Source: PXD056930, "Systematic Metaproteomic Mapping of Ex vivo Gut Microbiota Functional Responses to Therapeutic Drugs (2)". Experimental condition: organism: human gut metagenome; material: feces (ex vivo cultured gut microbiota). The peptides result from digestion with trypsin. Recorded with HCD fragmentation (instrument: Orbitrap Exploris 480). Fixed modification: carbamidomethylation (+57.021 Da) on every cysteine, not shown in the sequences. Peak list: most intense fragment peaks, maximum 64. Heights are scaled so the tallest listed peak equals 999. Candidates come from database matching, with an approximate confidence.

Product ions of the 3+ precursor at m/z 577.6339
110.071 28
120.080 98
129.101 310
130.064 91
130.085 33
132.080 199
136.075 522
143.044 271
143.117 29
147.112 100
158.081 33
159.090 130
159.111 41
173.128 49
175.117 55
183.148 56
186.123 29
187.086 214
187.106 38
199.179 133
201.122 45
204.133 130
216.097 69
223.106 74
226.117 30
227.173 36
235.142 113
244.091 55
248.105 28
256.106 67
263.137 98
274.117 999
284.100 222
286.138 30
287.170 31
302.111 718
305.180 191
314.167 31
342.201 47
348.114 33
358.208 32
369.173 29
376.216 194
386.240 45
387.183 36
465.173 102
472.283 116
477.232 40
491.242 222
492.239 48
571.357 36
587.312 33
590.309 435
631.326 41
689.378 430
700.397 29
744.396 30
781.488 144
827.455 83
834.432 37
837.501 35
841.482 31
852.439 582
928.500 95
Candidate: NEGYWGDKPIVPTVR
Posterior probability: 90%
Monoisotopic mass: 1729.8788 Da
Matched intensity: 14%
Backbone bonds with an ion: 5 of 14
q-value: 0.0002
Order not fixed by the main ion series: N1-E2, G3-K8, P9-I10, P12-V14
Fragment annotation: immonium Y at 136.075, y7 at 781.488, immonium W at 159.090, y4 at 472.283, a2 at 216.097, y1 at 175.117, b2 at 244.091, y5 at 571.357, y3-17 at 358.208, y13^2+ at 744.396
Probable co-eluting peptide: DWYVVDATGK (2+, m/z 577.28): y1 at 147.112, y2 at 204.133, b2 at 302.111, y3 at 305.180, y4 at 376.216, b3 at 465.173, y5 at 491.242, y6 at 590.309, y7 at 689.378, y8 at 852.439